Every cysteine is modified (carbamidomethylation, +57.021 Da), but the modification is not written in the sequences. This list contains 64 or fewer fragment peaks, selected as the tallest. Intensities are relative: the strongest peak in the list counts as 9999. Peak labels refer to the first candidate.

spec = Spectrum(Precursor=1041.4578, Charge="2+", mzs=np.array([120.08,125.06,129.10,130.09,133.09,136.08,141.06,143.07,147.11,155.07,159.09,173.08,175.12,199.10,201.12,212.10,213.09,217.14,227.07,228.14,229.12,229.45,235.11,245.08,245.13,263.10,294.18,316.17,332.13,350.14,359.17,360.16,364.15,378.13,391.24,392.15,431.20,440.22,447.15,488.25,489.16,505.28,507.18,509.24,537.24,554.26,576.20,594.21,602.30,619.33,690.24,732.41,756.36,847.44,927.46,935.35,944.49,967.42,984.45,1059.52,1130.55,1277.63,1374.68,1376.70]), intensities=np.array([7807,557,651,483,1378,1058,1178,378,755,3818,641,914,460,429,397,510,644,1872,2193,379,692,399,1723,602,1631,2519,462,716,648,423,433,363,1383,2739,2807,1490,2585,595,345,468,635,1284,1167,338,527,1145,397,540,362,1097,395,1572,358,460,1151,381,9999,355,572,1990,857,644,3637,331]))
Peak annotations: y1 at 147.11, y2 at 294.18, y3 at 391.24, y4 at 505.28, y5 at 619.33, y6 at 732.41, y7 at 847.44, y8 at 944.49, y9 at 1059.52, y10 at 1130.55, y11 at 1277.63, y12 at 1374.68, b2 at 245.08, b3 at 392.15, b4 at 507.18, b5 at 594.21, y1-18 at 129.10, y1-17 at 130.09, y4-17 at 488.25, y5-17 at 602.30, y8-17 at 927.46, b2-18 at 227.07, b4-18 at 489.16, b5-18 at 576.20, b6-18 at 690.24, b8-17 at 935.35, a3 at 364.15, DL-28 internal at 201.12, NP internal at 212.10, DP internal at 213.09, PF-28 internal at 217.14, LN internal at 228.14, DL internal at 229.12, DF-28 internal at 235.11, PF internal at 245.13, DF internal at 263.10, PFA internal at 316.17, FDS-18 internal at 332.13, FDS internal at 350.14, NPF internal at 359.17, DFD internal at 378.13, PFAD internal at 431.20, PDLN internal at 440.22, PDLNN internal at 554.26, Imm-F at 120.08
Possible peptides:
#1 [Acetyl]-SDFDSNPFADPDLNNPFK (confidence 0.99)
PTMs: acetylation on the N-terminus
Formula: C93H128N22O33
Theoretical neutral mass: 2080.9014 Da
Error: -0.2 ppm
Matched intensity: 82%
Bond coverage: 16 of 17
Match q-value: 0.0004
Protein: Secretory carrier-associated membrane protein 1 (SCAMP1, O15126)
Residues: 2-19

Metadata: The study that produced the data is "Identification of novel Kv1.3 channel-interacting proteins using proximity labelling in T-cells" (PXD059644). The sample derives from Homo sapiens. Conditions of this sample: strain: Jurkat clone E6-1; material: cells; medium: RPMI-1640 with 10% FBS. enzyme=trypsin. Acquired on Q Exactive. Fragments with a clear isotope pattern were recalculated as singly charged ions.